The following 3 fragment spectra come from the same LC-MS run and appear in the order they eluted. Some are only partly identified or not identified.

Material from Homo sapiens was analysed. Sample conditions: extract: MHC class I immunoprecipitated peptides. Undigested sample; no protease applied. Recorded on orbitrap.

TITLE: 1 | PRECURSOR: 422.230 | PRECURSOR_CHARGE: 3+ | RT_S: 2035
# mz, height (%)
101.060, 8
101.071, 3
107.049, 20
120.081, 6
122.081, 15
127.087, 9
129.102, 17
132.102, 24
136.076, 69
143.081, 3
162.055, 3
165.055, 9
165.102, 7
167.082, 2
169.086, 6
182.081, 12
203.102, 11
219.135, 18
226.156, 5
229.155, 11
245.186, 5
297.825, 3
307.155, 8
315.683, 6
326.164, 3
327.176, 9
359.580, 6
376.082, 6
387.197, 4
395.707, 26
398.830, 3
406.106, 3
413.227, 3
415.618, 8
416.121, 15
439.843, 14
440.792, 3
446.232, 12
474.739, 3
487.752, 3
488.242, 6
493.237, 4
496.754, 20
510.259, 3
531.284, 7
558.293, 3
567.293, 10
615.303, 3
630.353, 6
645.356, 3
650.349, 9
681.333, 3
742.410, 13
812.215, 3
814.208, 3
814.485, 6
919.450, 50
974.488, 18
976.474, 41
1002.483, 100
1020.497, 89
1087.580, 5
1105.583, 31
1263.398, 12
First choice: RPRNEHETLL (fairly high)
Cleavages seen: 5 of 9
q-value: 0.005
Neutral mass: 1263.668 Da
Peak labels: 132.10 = y1, 245.19 = y2, 327.18 = b5++, 395.71 = b6++, 919.45 = b7, 1020.50 = b8, 567.29 = b9++, 387.20 = b6-NH3++, 1002.48 = b8-H2O, 558.29 = b9-H2O++

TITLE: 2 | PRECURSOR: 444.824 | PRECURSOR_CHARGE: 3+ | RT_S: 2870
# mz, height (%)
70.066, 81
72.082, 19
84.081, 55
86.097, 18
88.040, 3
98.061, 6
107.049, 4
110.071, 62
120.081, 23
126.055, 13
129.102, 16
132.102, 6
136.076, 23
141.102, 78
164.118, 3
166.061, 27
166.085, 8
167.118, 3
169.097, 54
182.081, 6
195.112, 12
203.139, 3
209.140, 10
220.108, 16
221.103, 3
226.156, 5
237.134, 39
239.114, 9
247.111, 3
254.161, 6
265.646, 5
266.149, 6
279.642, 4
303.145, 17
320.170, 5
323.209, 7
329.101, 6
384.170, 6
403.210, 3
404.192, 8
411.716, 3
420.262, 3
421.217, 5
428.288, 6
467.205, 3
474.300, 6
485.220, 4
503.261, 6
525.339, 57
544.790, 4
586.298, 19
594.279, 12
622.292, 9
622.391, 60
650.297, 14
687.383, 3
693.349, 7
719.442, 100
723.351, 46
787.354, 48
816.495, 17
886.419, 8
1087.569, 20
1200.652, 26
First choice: no peptide assigned
Neutral mass: 1331.450 Da

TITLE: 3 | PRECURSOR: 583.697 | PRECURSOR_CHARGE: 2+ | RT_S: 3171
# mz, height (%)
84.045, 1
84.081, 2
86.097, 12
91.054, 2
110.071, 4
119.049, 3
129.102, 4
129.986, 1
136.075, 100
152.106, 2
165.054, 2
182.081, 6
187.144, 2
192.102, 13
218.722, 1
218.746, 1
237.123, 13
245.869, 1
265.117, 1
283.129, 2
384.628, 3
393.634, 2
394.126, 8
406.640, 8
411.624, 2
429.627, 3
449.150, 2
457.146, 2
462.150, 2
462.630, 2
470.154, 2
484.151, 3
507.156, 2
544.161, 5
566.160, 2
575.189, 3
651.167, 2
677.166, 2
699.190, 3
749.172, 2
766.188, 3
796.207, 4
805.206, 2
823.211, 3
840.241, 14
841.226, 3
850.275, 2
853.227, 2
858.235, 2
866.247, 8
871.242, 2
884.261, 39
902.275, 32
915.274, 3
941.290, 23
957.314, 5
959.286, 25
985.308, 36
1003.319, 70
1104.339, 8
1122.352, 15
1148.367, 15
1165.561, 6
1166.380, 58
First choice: not identified
Neutral mass: 1165.379 Da